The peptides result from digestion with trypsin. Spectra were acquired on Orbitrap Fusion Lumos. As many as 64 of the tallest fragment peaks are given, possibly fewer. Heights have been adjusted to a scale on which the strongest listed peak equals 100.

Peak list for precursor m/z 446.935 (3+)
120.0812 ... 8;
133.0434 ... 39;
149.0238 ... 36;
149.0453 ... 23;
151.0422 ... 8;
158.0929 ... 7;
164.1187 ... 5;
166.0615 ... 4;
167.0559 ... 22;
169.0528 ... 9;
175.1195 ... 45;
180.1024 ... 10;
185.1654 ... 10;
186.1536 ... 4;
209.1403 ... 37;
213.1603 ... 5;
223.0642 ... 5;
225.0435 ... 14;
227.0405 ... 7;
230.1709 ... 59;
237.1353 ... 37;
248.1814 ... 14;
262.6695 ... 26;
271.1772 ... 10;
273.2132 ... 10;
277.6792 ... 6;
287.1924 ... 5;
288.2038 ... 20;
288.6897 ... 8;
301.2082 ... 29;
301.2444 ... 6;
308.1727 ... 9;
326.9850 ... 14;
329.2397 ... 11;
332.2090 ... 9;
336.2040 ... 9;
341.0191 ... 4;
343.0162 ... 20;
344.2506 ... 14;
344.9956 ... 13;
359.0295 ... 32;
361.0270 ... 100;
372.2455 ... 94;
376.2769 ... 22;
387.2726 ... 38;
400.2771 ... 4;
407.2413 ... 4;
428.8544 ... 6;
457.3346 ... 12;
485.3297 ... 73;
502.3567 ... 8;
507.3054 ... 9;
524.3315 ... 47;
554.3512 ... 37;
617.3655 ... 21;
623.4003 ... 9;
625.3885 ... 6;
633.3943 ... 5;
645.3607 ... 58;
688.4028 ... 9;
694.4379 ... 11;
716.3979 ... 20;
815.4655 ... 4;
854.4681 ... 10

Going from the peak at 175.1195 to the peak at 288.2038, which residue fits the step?
It works out to 113.0843, which fits leucine or isoleucine (L/I) (residue mass 113.0841).

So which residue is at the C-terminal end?
R, that is, arginine.

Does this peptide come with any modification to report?
Yes, a TMT 6/10/11-plex tag on the N-terminus and carbamidomethylation on C4.

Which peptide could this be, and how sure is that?
[TMT6plex]-AALC[Carbamidomethyl]AVHVIR (0.99)

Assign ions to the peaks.
y1 at 175.1195 | y2 at 288.2038 | y3 at 387.2726 | y4 at 524.3315 | y4^2 at 262.6695 | y5 at 623.4003 | y6 at 694.4379 | y7 at 854.4681 | b1 at 301.2082 | b2 at 372.2455 | b3 at 485.3297 | b4 at 645.3607 | b5 at 716.3979 | b6 at 815.4655 | y1-NH3 at 158.0929 | y2-NH3 at 271.1772 | y4-NH3 at 507.3054 | a1 at 273.2132 | a2 at 344.2506 | a3 at 457.3346 | a4 at 617.3655 | a5 at 688.4028 | int(VI-CO) at 185.1654 | int(VH-CO) at 209.1403 | int(VI) at 213.1603 | int(VH) at 237.1353 | int(AVH) at 308.1727 | int(VHV) at 336.2040 | int(AVHV) at 407.2413 | immonium C(cam) at 133.0434 | cleaved tag at 230.1709

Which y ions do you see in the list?
y1, y2, y3, y4, y5, y6 and y7.

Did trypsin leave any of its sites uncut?
It has none.

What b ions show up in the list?
b1, b2, b3, b4, b5 and b6.